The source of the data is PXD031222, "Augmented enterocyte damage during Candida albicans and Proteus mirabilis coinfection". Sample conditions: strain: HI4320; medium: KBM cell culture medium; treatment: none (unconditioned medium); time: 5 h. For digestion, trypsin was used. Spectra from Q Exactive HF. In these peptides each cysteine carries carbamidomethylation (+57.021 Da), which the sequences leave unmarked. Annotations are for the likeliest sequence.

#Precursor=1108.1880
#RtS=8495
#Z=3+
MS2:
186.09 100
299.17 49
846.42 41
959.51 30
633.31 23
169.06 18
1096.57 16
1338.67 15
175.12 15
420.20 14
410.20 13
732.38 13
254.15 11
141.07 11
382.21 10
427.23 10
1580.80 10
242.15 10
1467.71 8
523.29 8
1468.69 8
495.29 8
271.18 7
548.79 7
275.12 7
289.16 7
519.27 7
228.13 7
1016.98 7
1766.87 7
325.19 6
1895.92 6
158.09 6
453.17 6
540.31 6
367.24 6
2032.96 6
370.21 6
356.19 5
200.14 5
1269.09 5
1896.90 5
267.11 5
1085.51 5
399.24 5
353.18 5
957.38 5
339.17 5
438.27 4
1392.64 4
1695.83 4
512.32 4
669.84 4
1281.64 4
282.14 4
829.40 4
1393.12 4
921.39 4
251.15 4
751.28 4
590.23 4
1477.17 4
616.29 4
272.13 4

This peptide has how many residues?
Peptide length = 30 residues.

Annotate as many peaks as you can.
y1: 175.12
y2: 289.16
y3: 420.20
y4: 519.27
y5: 633.31
y6: 732.38
y7: 846.42
y8: 959.51
y9: 1096.57
y9(2+): 548.79
y11: 1281.64
y12: 1338.67
y12(2+): 669.84
y13: 1467.71
y14: 1580.80
y15: 1695.83
y16: 1766.87
y17: 1895.92
y18: 2032.96
y18(2+): 1016.98
y19(2+): 1085.51
y22(2+): 1269.09
y26(2+): 1477.17
b2: 186.09
b3: 299.17
b4: 370.21
b5: 427.23
b6: 540.31
y2-NH3: 272.13
y5-NH3: 616.29
y7-NH3: 829.40
b2-NH3: 169.06
b3-NH3: 282.14
b4-NH3: 353.18
b5-NH3: 410.20
b6-NH3: 523.29
a2: 158.09
a3: 271.18
a5: 399.24
a6: 512.32
internal NL-CO: 200.14
internal NL: 228.13
internal LAG: 242.15
internal HL: 251.15
internal HE: 267.11
internal HH: 275.12
internal NLAG: 356.19
internal HEAD: 453.17

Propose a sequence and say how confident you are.
ANLAGLMDGYFHHEADIEGGQHLNVNVMNR
ID confidence: firm
Not ruled out: n/a

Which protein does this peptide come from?
Formate acetyltransferase (pflB, B4EV98, Proteus mirabilis), residues 684 to 713.

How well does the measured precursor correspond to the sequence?
The calculated m/z equals 1108.1875; accordingly, the error equals +0.4 ppm.

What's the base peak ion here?
The ion b2 gives the peak at m/z 186.09; it corresponds to the first 2 residues (AN), charge 1+.